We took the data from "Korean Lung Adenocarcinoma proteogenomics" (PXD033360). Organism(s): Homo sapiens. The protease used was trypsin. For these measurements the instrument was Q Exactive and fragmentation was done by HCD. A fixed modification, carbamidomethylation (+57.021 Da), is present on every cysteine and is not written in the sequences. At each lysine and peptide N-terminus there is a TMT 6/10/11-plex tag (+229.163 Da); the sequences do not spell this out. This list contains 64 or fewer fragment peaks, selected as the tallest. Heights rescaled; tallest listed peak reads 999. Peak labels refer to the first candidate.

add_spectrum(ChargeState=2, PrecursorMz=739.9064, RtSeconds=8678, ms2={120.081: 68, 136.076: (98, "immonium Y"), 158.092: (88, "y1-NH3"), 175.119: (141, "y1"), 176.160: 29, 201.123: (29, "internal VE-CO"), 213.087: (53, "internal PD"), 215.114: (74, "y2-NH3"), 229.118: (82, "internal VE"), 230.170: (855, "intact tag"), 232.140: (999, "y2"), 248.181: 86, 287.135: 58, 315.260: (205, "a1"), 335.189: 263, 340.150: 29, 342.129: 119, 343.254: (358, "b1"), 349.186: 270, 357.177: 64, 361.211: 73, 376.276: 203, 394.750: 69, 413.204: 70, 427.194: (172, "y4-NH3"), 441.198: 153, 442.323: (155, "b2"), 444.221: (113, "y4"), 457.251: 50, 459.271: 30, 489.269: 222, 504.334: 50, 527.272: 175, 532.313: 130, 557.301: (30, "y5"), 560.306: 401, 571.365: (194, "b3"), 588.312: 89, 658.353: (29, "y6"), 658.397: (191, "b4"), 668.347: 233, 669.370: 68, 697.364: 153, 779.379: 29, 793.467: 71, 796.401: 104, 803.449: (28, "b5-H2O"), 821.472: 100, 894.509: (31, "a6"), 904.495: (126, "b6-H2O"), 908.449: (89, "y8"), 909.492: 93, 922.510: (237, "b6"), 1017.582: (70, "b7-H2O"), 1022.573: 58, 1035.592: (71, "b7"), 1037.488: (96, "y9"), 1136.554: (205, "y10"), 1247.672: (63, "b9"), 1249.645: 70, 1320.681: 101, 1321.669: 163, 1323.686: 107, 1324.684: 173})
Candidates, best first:
- LVESYTLPDGR | 0.99
Precursor error: +0.2 ppm
Matched intensity: 54%
Cleavages seen: 9 of 10
Protein: Actin-related protein 2 (ACTR2, P61160)
Residues: 240-250
Protein's organism: Homo sapiens
Measured neutral mass: 1477.798 Da
Termini: one end was not made by the enzyme
Order taken from the database: P8-D9